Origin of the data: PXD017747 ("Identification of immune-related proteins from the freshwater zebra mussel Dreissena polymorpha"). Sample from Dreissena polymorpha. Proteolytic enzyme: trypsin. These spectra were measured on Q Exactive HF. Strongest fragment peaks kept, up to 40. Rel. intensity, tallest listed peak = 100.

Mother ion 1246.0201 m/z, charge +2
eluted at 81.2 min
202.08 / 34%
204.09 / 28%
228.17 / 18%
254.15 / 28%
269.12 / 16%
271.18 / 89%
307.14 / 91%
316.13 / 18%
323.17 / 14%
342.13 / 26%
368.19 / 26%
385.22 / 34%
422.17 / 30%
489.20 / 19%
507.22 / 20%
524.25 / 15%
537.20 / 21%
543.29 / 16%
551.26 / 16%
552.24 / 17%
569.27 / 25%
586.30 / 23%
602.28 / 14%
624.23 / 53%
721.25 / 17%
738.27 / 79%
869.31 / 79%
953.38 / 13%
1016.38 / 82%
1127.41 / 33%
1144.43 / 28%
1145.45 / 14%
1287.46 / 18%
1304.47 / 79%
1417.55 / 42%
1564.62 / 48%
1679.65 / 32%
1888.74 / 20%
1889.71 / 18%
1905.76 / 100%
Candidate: VK(carb)NSNPEDFLC(cam)QFMNSDDC(cam)K 0.90
Calculated mass: 2490.0250 Da
Precursor mass error: +0.3 ppm
Intensity explained: 86%
Residues whose order the peaks leave open: V1-K2, S4-N5, P6-E7, C19-K20
Explained peaks: internal-NS at 202.08, b2-NH3 at 254.15, b2 at 271.18, y2 at 307.14, internal-NSN at 316.13, internal-PED at 342.13, b3-NH3 at 368.19, b3 at 385.22, y3 at 422.17, internal-PEDF at 489.20, y4 at 537.20, b5-NH3 at 569.27, b5 at 586.30, internal-PEDFL at 602.28, y5 at 624.23, y6-NH3 at 721.25, y6 at 738.27, y7 at 869.31, y15²⁺ at 953.38, y8 at 1016.38, y9-NH3 at 1127.41, y9 at 1144.43, y10-NH3 at 1287.46, y10 at 1304.47, y11 at 1417.55, y12 at 1564.62, y13 at 1679.65, y15-NH3 at 1888.74, y15 at 1905.76